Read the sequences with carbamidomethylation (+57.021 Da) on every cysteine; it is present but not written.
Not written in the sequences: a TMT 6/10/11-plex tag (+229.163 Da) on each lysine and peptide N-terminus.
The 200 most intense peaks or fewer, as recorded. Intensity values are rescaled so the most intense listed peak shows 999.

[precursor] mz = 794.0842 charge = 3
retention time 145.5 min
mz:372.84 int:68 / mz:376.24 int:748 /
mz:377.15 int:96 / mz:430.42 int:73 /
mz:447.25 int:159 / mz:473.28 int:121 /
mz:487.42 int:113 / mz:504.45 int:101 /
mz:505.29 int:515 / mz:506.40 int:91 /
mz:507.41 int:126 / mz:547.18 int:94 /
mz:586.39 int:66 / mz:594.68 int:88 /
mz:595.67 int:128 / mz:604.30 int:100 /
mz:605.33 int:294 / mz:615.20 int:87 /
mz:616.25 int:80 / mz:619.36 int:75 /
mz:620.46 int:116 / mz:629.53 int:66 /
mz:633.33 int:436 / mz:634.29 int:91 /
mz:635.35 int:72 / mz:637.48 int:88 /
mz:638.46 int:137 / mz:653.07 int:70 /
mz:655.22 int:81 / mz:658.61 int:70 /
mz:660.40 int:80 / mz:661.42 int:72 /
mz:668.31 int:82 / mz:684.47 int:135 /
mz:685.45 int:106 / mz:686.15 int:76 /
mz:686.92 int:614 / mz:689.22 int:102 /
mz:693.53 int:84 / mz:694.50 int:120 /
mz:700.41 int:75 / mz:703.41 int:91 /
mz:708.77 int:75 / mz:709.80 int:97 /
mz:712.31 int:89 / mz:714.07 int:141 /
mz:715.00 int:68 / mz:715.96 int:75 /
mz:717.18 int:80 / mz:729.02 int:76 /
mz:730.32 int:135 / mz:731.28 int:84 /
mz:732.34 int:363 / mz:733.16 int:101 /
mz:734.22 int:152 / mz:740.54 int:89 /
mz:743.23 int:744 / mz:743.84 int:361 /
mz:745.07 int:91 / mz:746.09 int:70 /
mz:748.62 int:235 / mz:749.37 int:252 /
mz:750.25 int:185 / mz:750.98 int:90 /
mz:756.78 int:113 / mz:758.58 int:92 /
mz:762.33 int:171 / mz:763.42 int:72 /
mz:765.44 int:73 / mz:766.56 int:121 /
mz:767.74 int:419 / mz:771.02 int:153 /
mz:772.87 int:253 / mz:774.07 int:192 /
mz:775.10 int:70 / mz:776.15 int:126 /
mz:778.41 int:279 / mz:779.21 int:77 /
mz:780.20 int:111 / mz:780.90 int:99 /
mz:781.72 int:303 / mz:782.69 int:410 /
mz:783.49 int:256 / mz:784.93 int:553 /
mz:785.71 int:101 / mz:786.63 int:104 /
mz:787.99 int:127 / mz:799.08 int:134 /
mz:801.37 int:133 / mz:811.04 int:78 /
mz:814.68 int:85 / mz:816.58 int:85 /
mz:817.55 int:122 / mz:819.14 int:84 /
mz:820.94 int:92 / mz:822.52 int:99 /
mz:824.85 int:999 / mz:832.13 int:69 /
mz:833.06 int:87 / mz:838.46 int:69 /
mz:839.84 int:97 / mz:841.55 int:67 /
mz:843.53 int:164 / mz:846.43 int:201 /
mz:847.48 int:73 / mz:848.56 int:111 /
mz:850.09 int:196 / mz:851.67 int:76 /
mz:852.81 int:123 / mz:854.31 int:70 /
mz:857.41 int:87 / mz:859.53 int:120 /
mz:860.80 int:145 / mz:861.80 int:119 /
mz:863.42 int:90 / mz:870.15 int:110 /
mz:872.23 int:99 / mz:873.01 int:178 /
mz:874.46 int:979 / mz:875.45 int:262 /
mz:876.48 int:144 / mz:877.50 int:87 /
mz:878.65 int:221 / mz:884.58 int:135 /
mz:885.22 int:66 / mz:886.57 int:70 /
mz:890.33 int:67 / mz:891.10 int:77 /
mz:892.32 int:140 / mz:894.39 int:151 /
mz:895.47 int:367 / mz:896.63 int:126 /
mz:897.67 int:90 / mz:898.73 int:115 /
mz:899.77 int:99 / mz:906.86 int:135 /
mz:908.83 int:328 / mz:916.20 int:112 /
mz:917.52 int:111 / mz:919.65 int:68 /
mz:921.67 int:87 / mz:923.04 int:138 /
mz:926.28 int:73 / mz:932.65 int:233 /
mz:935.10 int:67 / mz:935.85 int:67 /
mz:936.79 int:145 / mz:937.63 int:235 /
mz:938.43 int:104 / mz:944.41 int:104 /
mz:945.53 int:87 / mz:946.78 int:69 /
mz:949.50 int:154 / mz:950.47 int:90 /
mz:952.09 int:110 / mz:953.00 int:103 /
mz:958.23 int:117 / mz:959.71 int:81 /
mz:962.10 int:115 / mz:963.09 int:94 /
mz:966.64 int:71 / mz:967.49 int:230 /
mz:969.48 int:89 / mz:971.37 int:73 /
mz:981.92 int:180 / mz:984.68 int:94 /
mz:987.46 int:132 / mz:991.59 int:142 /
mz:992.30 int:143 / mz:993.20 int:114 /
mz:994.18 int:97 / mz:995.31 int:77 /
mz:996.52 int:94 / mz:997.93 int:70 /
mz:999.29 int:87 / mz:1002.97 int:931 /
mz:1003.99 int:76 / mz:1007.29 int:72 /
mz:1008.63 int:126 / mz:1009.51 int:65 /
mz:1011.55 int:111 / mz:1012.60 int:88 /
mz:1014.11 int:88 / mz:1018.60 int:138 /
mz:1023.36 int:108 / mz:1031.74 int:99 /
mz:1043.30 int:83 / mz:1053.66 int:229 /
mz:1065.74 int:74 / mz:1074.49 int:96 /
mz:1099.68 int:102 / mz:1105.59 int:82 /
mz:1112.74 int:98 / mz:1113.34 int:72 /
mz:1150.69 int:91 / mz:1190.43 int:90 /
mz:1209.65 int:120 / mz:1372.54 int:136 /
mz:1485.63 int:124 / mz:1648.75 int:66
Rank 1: TISPYTMEGYLYVQEK
How sure: 90%
PTMs: only the fixed ones; Calculated monoisotopic mass: 2379.2438 Da; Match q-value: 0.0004; Source protein: Rho GTPase-activating protein 26 (ARHGAP26, Q9UNA1); Residues: 262-277; Taxon: Homo sapiens; Neutral mass: 2379.231 Da; Stretches of unproven order: T1-G9
Ion assignments:
376.24,y1
377.15,y1 isotope
505.29,y2
506.40,y2 isotope
586.39,y7 2+
605.33,b9 2+
633.33,y3
634.29,y3 isotope
686.92,b10 2+
732.34,y4
733.16,y4 isotope
743.23,b11 2+
824.85,b12 2+
874.46,b13 2+ or b6-H2O
895.47,y5
896.63,y5 isotope
1002.97,b15 2+
1008.63,y6
1009.51,y6 isotope
1209.65,b9
1372.54,b10
1485.63,b11
1648.75,b12

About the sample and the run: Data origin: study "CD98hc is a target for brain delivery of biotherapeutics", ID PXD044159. Sample: Homo sapiens. Digestion: trypsin. The instrument in this experiment was Orbitrap Fusion; ions were fragmented by CID. MS2 resolution: low (0.5 m/z tolerance).